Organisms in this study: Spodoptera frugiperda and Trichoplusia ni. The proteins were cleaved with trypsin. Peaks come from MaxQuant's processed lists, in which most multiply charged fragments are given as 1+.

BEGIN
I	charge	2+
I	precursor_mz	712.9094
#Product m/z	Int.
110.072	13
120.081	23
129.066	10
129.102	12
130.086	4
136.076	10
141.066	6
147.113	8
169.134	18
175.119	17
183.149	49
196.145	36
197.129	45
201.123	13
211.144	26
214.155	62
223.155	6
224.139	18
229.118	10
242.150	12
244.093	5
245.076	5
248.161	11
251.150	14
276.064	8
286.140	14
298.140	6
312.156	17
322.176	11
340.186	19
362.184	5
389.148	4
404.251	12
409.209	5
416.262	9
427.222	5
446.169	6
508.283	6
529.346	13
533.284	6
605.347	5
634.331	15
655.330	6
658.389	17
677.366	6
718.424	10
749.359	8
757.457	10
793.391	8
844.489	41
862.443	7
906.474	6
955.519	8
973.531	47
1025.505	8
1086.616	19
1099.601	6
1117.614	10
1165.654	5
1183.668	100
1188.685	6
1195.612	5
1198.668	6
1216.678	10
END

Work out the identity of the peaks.
y1 +R at 175.119 | y3 +LQ at 416.262 | y4 +I at 529.346 | y5 +E at 658.389 | y6 +V at 757.457 | y7 +S at 844.489 | y8 +E at 973.531 | y9 +L at 1086.616 | y10 +P at 1183.668 | b2 +QL at 242.150 | y8-H2O at 955.519 | y10-H2O at 1165.654 | b2-H2O at 224.139 | b3-NH3 at 322.176 | a2 at 214.155 | int LP-CO at 183.149 | int VE-CO at 201.123 | int LP at 211.144 | int VE at 229.118 | int PLE at 340.186 | int PLES at 427.222 | int PLESVE at 655.330

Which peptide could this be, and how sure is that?
QLPLESVEILQR - high

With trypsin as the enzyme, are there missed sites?
The peptide contains none.

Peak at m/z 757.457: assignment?
The peak at m/z 757.457 is assigned to y6, which represents the last 6 residues (VEILQR), charge 1+.

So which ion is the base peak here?
The signal at m/z 1183.668 corresponds to y10, namely the last 10 residues (PLESVEILQR), charge 1+.

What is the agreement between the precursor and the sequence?
Theoretical m/z 712.9090; mass error +0.5 ppm.